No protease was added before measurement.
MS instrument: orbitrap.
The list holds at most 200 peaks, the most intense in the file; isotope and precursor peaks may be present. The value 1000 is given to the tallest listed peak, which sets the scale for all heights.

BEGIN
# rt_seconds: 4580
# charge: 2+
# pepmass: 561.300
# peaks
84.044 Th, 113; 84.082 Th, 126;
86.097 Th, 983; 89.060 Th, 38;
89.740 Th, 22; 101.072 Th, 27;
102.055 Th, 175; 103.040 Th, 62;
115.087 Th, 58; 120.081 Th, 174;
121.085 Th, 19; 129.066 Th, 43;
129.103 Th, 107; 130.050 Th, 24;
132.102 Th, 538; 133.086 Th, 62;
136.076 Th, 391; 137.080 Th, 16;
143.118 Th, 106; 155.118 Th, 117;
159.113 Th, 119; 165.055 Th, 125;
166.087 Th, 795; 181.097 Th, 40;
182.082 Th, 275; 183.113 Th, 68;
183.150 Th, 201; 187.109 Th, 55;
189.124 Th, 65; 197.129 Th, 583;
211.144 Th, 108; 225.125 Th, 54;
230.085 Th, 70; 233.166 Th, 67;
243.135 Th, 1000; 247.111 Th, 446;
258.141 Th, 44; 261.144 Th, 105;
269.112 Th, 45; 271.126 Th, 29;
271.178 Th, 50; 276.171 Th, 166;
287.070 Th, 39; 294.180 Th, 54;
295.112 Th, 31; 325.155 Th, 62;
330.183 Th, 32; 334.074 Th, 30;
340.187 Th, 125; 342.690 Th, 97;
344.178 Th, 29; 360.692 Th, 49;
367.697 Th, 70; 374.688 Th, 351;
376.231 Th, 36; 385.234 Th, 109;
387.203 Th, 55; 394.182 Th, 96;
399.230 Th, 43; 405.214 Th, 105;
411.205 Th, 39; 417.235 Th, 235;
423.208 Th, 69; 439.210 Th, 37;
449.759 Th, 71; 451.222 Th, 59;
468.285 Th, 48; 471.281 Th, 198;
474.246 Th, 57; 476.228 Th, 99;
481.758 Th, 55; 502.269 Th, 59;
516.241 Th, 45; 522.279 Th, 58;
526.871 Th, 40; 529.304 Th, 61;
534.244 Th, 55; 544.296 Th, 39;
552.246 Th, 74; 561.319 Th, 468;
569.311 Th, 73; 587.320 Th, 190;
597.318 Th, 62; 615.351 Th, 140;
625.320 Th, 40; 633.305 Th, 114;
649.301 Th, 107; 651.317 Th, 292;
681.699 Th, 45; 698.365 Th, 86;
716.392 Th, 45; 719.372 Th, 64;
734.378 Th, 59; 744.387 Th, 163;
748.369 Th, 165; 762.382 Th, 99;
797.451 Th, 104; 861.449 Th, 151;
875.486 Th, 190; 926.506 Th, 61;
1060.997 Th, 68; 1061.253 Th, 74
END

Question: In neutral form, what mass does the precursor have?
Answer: 1120.585 Da, from (m/z − 1.00728) × 2.

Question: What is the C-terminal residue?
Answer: Leucine or isoleucine, written L/I.

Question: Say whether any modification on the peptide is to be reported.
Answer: Yes - oxidation on M2.

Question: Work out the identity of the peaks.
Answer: 84.044 E-H2O immonium | 84.082 K-NH3 immonium | 86.097 L/I immonium | 102.055 E immonium | 120.081 F immonium | 121.085 F immonium+i | 132.102 y1 | 183.113 b2-CH4SO | 243.135 y2-H2O | 247.111 b2 | 261.144 y2 | 330.183 b3-CH4SO | 340.187 internal EPI | 374.688 b6(2+) | 387.203 internal FKE-H2O | 394.182 b3 | 405.214 internal FKE | 423.208 internal M(ox)FK | 468.285 internal KEPI | 471.281 y4 | 502.269 internal FKEP | 522.279 b4 | 529.304 p-CH4SO(2+) | 552.246 internal M(ox)FKE | 587.320 b5-CH4SO | 633.305 b5-H2O | 651.317 b5 | 748.369 b6 | 797.451 b7-CH4SO | 861.449 b7 | 875.486 y7

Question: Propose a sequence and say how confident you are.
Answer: VM(ox)FKEPIEI
Posterior probability: 0.99
Next best: none